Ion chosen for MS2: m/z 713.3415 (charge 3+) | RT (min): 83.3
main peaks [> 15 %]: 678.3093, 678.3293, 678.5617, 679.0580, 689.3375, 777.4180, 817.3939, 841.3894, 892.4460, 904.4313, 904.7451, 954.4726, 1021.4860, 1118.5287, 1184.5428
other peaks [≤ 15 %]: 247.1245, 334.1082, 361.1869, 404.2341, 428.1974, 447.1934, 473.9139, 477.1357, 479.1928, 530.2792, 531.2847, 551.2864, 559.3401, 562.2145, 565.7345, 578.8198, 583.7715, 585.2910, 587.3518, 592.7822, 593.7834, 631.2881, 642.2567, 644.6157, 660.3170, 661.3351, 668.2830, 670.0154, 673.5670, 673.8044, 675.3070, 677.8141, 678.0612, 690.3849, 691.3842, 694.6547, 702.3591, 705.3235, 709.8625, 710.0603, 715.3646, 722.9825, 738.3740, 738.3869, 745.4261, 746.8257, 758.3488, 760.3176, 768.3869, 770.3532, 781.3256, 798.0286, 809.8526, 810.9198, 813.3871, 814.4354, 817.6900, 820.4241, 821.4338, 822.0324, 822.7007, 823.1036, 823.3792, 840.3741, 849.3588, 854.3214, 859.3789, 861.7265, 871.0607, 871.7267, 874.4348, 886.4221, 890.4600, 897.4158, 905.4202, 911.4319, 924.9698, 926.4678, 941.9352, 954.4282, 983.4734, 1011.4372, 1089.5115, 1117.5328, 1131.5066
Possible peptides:
#1 AKYWEYIYEDSMDLIAK: confident, 99%
Explained intensity: 39%; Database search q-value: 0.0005; Measured neutral mass: 2137.003 Da; Stretches of unproven order: A1-E5, D13-K17
Matched peaks: 334.1082 (internal-DSM), 447.1934 (internal-SMDL), 479.1928 (internal-YWE), 559.3401 (y(5)), 583.7715 (y(10)-H2O^2), 592.7822 (y(10)^2), 642.2567 (internal-YWEY), 660.3170 (b(5)-H2O), 678.3293 (b(5)), 690.3849 (y(6)), 777.4180 (y(7)), 823.3792 (b(6)-H2O), 841.3894 (b(6)), 874.4348 (y(8)-H2O), 892.4460 (y(8)), 954.4726 (b(7)), 1021.4860 (y(9)), 1117.5328 (b(8)), 1118.5287 (b(8) isotope), 1184.5428 (y(10))

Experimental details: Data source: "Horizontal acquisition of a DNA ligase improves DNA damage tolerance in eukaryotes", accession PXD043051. The analysed material came from Adineta vaga. Conditions of this sample: material: whole animal soluble protein extract. The digest was prepared with trypsin. Data acquired on timsTOF Pro.